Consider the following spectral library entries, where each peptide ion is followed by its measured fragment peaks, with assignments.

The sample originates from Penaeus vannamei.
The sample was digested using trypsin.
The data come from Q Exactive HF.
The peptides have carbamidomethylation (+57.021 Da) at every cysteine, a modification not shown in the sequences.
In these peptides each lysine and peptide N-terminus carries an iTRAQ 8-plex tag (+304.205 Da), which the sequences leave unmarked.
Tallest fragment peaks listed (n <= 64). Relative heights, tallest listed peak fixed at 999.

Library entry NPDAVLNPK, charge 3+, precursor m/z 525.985
```text
- 102.055 = 144
- 110.071 = 372
- 136.076 = 222
- 139.086 = 90
- 141.093 = 150
- 143.099 = 342
- 145.099 = 393
- 145.110 = 80
- 147.110 = 145
- 153.108 = 137
- 157.097 = 101
- 158.081 = 107
- 159.104 = 166
- 160.088 = 323
- 161.111 = 84
- 163.097 = 80
- 163.111 = 236
- 172.124 = 325
- 174.131 = 78
- 175.119 = 178
- 184.132 = 81
- 189.087 = 103
- 201.182 = 704
- 203.183 = 151
- 205.189 = 93
- 213.087 = 238
- 215.102 = 86
- 219.192 = 772
- 221.194 = 166
- 228.133 = 109
- 253.078 = 82
- 272.171 = 80
- 274.688 = 698 [y2²⁺]
- 284.123 = 260 [int PDA]
- 305.209 = 359 [cleaved tag]
- 314.682 = 289
- 316.169 = 220
- 323.221 = 156
- 351.688 = 209
- 362.230 = 647
- 418.293 = 101
- 419.252 = 999 [b1]
- 420.249 = 178
- 451.314 = 842 [y1]
- 497.299 = 578
- 508.338 = 703
- 524.292 = 77
- 548.369 = 970 [y2]
- 610.380 = 84
- 631.331 = 377 [b3]
- 637.381 = 143
- 638.379 = 753
- 662.412 = 138 [y3]
- 673.376 = 101
- 674.377 = 110 [a4]
- 701.364 = 82
- 702.370 = 928 [b4]
- 724.412 = 101
- 737.442 = 104
- 801.438 = 635 [b5]
- 839.439 = 135
- 852.473 = 98
- 881.549 = 80
- 921.500 = 75
```
Confidence: 99%

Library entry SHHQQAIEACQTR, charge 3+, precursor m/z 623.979
```text
- 101.071 = 120 [Imm-Q]
- 110.072 = 999 [Imm-H]
- 143.100 = 69
- 143.110 = 70
- 145.099 = 152
- 149.045 = 72
- 155.093 = 74
- 163.112 = 73
- 167.056 = 155
- 175.119 = 208 [y1]
- 201.184 = 202
- 203.184 = 86
- 219.194 = 205
- 219.721 = 110
- 221.085 = 222
- 221.194 = 104
- 225.044 = 307
- 239.095 = 579
- 266.125 = 129 [int HQ]
- 295.104 = 266
- 299.062 = 199
- 305.209 = 99
- 311.135 = 61
- 313.115 = 94
- 319.688 = 198
- 333.684 = 282 [b3²⁺]
- 342.198 = 233
- 369.124 = 109
- 374.233 = 82
- 383.714 = 102
- 392.244 = 196 [b1]
- 397.714 = 430 [b4²⁺]
- 406.225 = 88
- 447.746 = 82
- 448.250 = 101
- 453.227 = 58 [b5-NH3²⁺]
- 461.743 = 331 [b5²⁺]
- 497.262 = 344 [b6²⁺]
- 501.309 = 186 [a2]
- 511.293 = 225 [b2-H2O]
- 522.336 = 65
- 529.303 = 598 [b2]
- 542.280 = 87
- 542.793 = 87
- 618.317 = 153
- 618.640 = 87
- 618.983 = 56
- 635.292 = 278 [y5]
- 638.364 = 110 [a3]
- 654.302 = 73
- 666.363 = 183 [b3]
- 671.320 = 87 [y11²⁺]
- 671.818 = 105 [y11²⁺ isotope]
- 764.337 = 380 [y6]
- 855.412 = 84
- 877.430 = 263
- 878.421 = 109
- 941.505 = 64
- 948.460 = 350 [y8]
- 1059.489 = 103 [y9-NH3]
- 1076.518 = 311 [y9]
- 1187.550 = 78 [y10-NH3]
- 1204.583 = 190 [y10]
- 1206.580 = 68
```
Confidence: 99%

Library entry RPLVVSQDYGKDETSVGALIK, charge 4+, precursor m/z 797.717
```text
- 110.071 = 92
- 136.076 = 149 [Imm-Y]
- 141.093 = 117
- 143.099 = 158
- 145.100 = 231
- 145.110 = 82
- 147.110 = 88
- 157.096 = 60
- 159.091 = 68
- 161.110 = 60
- 163.111 = 136
- 175.119 = 357
- 188.110 = 104
- 199.180 = 62
- 201.182 = 537
- 203.183 = 110
- 205.190 = 64
- 219.192 = 561
- 221.194 = 126
- 242.150 = 67 [int GAL]
- 244.128 = 77 [int SVG]
- 253.079 = 434
- 259.093 = 190
- 305.209 = 198
- 323.218 = 67
- 344.171 = 153
- 367.121 = 73
- 385.762 = 106 [b4²⁺]
- 404.275 = 107
- 418.293 = 159
- 435.296 = 135 [b5²⁺]
- 438.159 = 150
- 451.315 = 871 [y1]
- 461.310 = 86 [b1]
- 478.813 = 69 [b6²⁺]
- 542.840 = 64 [b7²⁺]
- 564.400 = 482 [y2]
- 565.410 = 99
- 600.354 = 333 [b8²⁺]
- 656.376 = 111 [b12³⁺]
- 677.484 = 153 [y3]
- 695.360 = 77
- 699.390 = 87 [b13³⁺]
- 733.076 = 69 [b14³⁺]
- 733.398 = 80
- 750.414 = 65
- 756.079 = 142
- 756.746 = 127
- 762.083 = 73 [b15³⁺]
- 781.453 = 64
- 788.930 = 62
- 789.100 = 80
- 789.437 = 144
- 791.458 = 61
- 799.364 = 999
- 805.545 = 284 [y5]
- 814.112 = 217 [b17³⁺]
- 837.792 = 93 [b18³⁺]
- 1142.610 = 64 [b15²⁺]
- 1199.697 = 81 [b8]
- 1256.191 = 91 [b18²⁺]
- 1289.677 = 76
- 1290.671 = 79
- 1291.636 = 69
```
Confidence: 99%